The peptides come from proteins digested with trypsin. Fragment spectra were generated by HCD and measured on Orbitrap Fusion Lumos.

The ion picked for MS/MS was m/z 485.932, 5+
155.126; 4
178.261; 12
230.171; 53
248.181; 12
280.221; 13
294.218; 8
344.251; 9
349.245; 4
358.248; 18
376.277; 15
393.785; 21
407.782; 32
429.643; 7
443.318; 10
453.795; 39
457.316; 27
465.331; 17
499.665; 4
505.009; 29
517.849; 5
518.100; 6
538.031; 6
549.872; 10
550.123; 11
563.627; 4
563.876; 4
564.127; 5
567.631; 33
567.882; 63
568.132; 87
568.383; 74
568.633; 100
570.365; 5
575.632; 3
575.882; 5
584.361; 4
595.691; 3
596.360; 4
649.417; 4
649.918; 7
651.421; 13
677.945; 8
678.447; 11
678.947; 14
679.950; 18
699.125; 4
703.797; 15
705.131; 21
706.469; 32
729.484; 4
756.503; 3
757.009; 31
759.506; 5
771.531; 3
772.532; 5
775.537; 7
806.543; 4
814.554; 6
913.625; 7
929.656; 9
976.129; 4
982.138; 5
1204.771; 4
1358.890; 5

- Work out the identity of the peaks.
  376.277  y1
929.656  y4
465.331  y4 2+
429.643  y5 3+
757.009  y7 2+
505.009  y7 3+
806.543  y8 2+
538.031  y8 3+
294.218  b1 2+
358.248  b2 2+
814.554  b3
407.782  b3 2+
913.625  b4
457.316  b4 2+
570.365  b6 2+
499.665  b7 3+
349.245  b2-H2O 2+
584.361  int PEK[TMT6plex]
230.171  whole tag

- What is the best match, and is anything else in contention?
  [TMT6plex]-K[TMT6plex]QVVPEK[TMT6plex]PVK[TMT6plex]K[TMT6plex]
Certainty: high

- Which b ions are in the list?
  b1, b2, b3, b4, b6 and b7.

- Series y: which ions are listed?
  y1, y4, y5, y7 and y8.

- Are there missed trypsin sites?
  2 found, after K1 and K10.

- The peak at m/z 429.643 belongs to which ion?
  The peak at m/z 429.643 comes from y5 3+, that is, the last 5 residues (KPVKK), charge 3+.